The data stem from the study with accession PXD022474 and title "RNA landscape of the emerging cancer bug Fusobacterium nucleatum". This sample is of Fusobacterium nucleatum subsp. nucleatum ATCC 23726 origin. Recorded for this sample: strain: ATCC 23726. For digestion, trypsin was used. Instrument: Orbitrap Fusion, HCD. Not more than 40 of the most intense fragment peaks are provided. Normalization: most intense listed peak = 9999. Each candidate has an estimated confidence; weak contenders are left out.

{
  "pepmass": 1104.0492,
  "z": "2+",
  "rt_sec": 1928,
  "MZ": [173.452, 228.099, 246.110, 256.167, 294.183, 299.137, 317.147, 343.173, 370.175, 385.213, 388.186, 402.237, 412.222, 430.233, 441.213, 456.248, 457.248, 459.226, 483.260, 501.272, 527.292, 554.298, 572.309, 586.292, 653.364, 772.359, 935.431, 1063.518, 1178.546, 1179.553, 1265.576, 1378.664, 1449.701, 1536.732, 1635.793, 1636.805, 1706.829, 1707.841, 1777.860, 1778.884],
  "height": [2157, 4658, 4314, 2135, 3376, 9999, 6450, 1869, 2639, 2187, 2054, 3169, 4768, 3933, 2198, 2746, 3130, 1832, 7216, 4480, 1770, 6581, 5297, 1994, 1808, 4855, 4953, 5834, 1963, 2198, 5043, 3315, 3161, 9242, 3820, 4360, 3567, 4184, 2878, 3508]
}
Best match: SGTALAAVSALSDKYGEEYFK
Estimated confidence: firm
Next best: none close
Mods: none; Calculated mass: 2206.0794 Da; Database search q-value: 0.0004; Protein match: ABC transporter, solute-binding protein (HMPREF0397_0121, D5RA86); Location: 183-203
Assignments:
228.099,b3-H2O
246.110,b3
256.167,internal-ALA
294.183,y2
299.137,b4-H2O
317.147,b4
402.237,a5
412.222,b5-H2O
430.233,b5
457.248,y3
483.260,b6-H2O
501.272,b6
554.298,b7-H2O
572.309,b7
586.292,y4
653.364,b8-H2O
772.359,y6
935.431,y7
1063.518,y8
1178.546,y9
1179.553,y9 iso1
1265.576,y10
1378.664,y11
1449.701,y12
1536.732,y13
1635.793,y14
1636.805,y14 iso1
1706.829,y15
1707.841,y15 iso1
1777.860,y16